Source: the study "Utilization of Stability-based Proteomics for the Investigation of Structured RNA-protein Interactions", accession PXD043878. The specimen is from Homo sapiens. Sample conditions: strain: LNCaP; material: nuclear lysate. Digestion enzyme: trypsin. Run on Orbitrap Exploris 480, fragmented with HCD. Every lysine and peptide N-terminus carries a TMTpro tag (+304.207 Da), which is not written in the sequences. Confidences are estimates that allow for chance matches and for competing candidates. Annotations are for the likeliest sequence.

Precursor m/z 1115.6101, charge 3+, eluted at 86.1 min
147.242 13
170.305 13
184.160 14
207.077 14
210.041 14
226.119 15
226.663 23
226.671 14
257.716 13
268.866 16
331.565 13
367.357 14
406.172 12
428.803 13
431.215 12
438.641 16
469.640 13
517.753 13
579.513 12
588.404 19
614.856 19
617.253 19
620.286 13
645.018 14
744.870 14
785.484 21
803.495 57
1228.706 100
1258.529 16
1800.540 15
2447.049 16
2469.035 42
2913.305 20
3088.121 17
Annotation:
  614.86 y10++
  588.40 b3 +GLL
  803.50 b5 +SQ
  1228.71 b10
  785.48 b5-H2O
Putative peptide: GLLSQPGPSSLMPVLGYDPPQLYLTQLR (about even)
Observed mass: 3343.808 Da